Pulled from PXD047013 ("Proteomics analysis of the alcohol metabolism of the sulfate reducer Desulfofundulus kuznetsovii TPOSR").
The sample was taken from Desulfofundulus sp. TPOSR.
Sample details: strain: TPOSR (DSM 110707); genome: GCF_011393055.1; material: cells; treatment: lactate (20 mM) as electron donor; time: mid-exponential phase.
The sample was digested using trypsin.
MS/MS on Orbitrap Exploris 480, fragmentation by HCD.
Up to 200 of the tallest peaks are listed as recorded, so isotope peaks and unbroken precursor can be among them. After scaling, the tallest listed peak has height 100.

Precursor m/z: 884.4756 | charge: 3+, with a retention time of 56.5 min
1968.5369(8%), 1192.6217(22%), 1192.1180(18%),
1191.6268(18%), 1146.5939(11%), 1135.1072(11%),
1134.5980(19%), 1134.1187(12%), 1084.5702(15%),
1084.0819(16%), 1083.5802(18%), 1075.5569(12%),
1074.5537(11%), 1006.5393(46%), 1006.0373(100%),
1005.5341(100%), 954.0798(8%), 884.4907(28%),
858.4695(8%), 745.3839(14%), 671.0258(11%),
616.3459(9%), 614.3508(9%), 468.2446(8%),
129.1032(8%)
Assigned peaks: 616.3459 -> y5; 745.3839 -> y6; 858.4695 -> y7; 1005.5341 -> y18^2; 1083.5802 -> y20^2; 1134.1187 -> y21^2; 1191.6268 -> y22^2; 1074.5537 -> y20-18^2; 468.2446 -> b5-18; 129.1032 -> a2; 1006.0373 -> y18^2 isotope; 1006.5393 -> y18^2 2nd isotope; 1084.0819 -> y20^2 isotope; 1192.1180 -> y22^2 isotope; 1192.6217 -> y22^2 2nd isotope
Possible sequences:
1. VGLDTGVPTIFGIITADTLEQAIER with a sodium ion in place of a proton (+21.982 Da) (unlocalised) [low, 40%]